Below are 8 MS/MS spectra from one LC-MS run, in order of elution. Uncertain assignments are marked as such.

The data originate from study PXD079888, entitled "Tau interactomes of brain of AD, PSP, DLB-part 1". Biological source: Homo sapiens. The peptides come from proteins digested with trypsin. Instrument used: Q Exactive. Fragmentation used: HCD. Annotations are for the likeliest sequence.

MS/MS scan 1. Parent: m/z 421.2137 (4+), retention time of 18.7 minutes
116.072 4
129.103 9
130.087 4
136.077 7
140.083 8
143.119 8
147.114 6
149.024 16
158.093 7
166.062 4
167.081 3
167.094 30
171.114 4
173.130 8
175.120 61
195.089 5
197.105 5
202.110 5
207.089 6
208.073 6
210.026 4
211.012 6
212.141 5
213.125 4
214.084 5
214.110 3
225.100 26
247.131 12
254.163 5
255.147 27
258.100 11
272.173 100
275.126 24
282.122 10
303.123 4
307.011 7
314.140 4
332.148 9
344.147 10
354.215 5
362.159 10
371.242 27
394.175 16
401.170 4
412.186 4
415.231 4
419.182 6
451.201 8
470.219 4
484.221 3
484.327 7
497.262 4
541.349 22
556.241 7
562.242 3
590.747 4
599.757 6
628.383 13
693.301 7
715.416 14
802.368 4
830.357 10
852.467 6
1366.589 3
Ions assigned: 143.119 [int. GI-CO], 158.093 [y1-NH3], 171.114 [int. GI], 175.120 [y1], 254.163 [y2-H2O], 255.147 [y2-NH3], 272.173 [y2], 354.215 [y3-NH3], 371.242 [y3], 470.219 [b9^2], 484.327 [y4], 541.349 [y5], 562.242 [b11-H2O^2], 590.747 [b12-H2O^2], 599.757 [b12^2], 628.383 [y6]
Suggested sequence: EGADSPRPEDSGIVPR
Confidence in the match: 0.90
Formula: C69H112N22O27 | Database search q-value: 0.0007 | Cleavage: one end was not made by the enzyme | Order taken from the database: E1-E9

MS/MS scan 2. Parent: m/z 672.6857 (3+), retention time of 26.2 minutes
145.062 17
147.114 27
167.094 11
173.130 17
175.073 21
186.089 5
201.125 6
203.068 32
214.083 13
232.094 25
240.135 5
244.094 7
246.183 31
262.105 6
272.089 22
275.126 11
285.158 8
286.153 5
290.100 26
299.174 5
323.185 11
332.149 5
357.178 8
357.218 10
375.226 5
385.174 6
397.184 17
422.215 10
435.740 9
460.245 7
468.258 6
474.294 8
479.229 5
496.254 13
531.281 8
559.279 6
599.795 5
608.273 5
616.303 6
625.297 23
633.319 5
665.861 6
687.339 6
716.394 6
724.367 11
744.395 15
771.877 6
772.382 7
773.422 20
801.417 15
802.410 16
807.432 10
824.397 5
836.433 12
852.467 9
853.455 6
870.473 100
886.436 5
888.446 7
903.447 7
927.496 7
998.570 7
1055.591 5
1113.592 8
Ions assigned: no assignments
Suggested sequence: not identified

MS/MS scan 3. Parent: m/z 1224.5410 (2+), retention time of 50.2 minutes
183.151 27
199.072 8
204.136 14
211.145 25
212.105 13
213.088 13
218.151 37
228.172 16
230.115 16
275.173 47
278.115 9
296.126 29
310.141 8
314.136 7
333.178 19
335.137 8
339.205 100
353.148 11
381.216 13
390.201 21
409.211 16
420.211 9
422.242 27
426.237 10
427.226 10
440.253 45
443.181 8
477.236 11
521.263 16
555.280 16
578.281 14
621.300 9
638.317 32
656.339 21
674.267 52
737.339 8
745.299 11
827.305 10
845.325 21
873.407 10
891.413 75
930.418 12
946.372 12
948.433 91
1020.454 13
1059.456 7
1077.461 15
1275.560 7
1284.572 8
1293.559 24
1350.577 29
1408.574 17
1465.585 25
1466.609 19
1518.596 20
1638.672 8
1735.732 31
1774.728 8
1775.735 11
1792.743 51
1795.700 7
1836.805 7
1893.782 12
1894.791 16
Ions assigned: 199.072 [b2-H2O], 218.151 [y2], 296.126 [b3-H2O], 314.136 [b3], 333.178 [y3], 339.205 [int. PLQ], 409.211 [b4-H2O], 420.211 [y4], 426.237 [int. SPLQ], 427.226 [b4], 440.253 [int. PLQT], 443.181 [int. PTED], 521.263 [y5], 555.280 [b5], 638.317 [b6-H2O], 656.339 [b6], 737.339 [y7], 873.407 [y9-H2O], 891.413 [y9], 1059.456 [y10-H2O], 1077.461 [y10], 1275.560 [y12-H2O], 1293.559 [y12], 1350.577 [y13], 1465.585 [y14], 1774.728 [y17-H2O], 1775.735 [y17-NH3], 1792.743 [y17], 1893.782 [y18], 1894.791 [y18 M+1]
Suggested sequence: ESPLQTPTEDGSEE[+57.0215]PGSETSDAK
Confidence in the match: 0.35
Alternatives: ESPLQTPTEDGSE[+57.0215]EPGSETSDAK (confidence 0.20); ESPLQTPTE[+57.0215]DGSEEPGSETSDAK (confidence 0.05)
The fragments leave the site open.

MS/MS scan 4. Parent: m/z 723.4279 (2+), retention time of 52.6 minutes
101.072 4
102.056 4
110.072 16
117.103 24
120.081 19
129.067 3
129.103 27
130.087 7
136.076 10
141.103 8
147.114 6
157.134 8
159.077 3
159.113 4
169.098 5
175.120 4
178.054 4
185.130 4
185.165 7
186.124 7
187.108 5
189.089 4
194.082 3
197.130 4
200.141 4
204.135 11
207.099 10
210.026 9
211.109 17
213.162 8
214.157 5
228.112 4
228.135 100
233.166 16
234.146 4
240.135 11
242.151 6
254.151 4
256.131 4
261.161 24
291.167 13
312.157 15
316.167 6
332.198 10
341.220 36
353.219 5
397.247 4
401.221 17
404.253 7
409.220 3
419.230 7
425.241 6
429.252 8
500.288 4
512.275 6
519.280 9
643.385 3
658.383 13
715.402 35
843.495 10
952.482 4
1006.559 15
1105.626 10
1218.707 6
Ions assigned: 101.072 [immonium Q], 136.076 [immonium Y], 185.165 [int. IV-CO], 186.124 [y1-H2O], 187.108 [y1-NH3], 197.130 [int. PV], 200.141 [a2], 204.135 [y1], 211.109 [b2-NH3], 213.162 [int. IV], 214.157 [int. QI-CO], 228.135 [b2], 242.151 [int. QI], 291.167 [y2], 312.157 [int. PVD], 341.220 [b3], 404.253 [y3], 425.241 [int. PVDL], 512.275 [int. PVDLS], 519.280 [y4], 715.402 [y6], 843.495 [y7], 1006.559 [y8], 1105.626 [y9], 1218.707 [y10]
Suggested sequence: VQIVYKPVDLSK[+57.0215]
Confidence in the match: 0.40
Alternatives: VQIVYKPVD[+57.0215]LSK (confidence 0.10)
The fragments leave the site open.

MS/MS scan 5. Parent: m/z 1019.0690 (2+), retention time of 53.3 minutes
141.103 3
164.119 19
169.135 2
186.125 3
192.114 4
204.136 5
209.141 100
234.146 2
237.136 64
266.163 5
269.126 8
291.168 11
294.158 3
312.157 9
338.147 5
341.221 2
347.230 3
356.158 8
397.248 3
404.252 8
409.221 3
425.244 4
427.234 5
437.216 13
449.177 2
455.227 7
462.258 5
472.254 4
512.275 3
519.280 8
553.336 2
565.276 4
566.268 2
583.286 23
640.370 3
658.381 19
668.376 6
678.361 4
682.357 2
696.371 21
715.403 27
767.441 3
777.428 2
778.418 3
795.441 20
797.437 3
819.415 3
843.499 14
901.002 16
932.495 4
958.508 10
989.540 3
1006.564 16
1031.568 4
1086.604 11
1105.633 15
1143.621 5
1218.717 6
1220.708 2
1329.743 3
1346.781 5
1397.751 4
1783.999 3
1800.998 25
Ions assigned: 186.125 [y1-H2O], 204.136 [y1], 209.141 [a2], 237.136 [b2], 269.126 [int. PGGG], 291.168 [y2], 312.157 [int. PVD], 341.221 [int. VQI], 356.158 [int. PGGGS], 404.252 [y3], 425.244 [int. PVDL], 455.227 [int. PGGGSV], 512.275 [int. PVDLS], 519.280 [y4], 715.403 [y6], 819.415 [b9], 843.499 [y7], 901.002 [y17^2], 932.495 [b10], 989.540 [y8-NH3], 1006.564 [y8], 1031.568 [b11], 1105.633 [y9], 1218.717 [y10], 1329.743 [y11-NH3], 1346.781 [y11], 1800.998 [y17]
Suggested sequence: HVPGGGSVQIVYKPVDLSK[+57.0215]
Confidence in the match: 0.70
Alternatives: HVPGGGSVQIVYK[+57.0215]PVDLSK (confidence 0.05)
The fragments leave the site open.

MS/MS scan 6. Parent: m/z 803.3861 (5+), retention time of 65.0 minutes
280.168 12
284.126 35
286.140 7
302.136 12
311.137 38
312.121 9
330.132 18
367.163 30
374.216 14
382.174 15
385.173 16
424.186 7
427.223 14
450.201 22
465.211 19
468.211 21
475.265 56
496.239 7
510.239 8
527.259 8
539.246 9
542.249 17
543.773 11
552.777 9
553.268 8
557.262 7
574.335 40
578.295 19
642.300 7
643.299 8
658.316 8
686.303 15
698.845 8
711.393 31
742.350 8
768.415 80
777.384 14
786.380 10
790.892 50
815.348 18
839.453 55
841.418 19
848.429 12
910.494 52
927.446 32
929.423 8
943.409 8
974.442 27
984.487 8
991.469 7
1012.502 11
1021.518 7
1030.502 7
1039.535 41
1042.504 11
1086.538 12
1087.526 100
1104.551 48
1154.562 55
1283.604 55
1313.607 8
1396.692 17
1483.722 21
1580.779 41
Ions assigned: no assignments
Suggested sequence: not identified

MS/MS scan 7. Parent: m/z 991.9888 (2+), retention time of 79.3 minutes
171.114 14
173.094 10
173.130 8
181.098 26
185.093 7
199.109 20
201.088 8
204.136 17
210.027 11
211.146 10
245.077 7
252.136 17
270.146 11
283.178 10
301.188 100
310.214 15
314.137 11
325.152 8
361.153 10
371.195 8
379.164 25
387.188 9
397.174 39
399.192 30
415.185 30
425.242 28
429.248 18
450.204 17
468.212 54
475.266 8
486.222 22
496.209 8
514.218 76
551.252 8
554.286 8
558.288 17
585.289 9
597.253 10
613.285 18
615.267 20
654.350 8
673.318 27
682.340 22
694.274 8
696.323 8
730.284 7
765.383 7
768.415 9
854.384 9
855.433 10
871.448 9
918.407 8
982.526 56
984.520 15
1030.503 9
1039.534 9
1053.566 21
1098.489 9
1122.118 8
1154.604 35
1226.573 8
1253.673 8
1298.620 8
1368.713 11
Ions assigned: 171.114 [int. TP-CO], 173.094 [int. TA], 181.098 [int. TP-H2O], 199.109 [int. TP], 201.088 [int. AE], 204.136 [y2], 211.146 [int. PL], 245.077 [int. ED], 252.136 [int. PTA-H2O], 270.146 [int. PTA], 283.178 [y3-H2O], 301.188 [y3], 310.214 [int. PLV], 314.137 [b3], 371.195 [int. TPTA], 387.188 [a4], 397.174 [b4-H2O], 399.192 [int. PTAE], 415.185 [b4], 425.242 [int. PLVD], 429.248 [y5], 468.212 [b5-H2O], 486.222 [b5], 514.218 [int. PTAED], 554.286 [int. PLVDE], 558.288 [y6], 597.253 [b6-H2O], 613.285 [int. PTAEDV], 615.267 [b6], 673.318 [y7], 730.284 [b7], 982.526 [y10], 1053.566 [y11], 1098.489 [b11], 1154.604 [y12], 1253.673 [y13], 1368.713 [y14]
Suggested sequence: [+27.9949]-STPTAEDVTAPLVDEGAPGK
Confidence in the match: 0.80

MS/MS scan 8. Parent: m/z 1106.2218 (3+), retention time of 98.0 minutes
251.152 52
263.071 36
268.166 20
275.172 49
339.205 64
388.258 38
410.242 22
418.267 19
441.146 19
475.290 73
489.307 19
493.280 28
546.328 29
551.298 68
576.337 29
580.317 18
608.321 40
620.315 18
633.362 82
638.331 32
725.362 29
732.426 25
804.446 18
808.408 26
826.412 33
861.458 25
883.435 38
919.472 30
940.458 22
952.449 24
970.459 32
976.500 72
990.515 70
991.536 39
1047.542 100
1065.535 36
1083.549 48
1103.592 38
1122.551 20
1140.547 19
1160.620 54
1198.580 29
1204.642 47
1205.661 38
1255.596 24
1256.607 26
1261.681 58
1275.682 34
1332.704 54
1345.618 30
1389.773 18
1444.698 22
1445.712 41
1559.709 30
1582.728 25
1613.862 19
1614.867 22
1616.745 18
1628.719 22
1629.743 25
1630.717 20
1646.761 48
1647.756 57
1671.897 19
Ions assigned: no assignments
Suggested sequence: no peptide assigned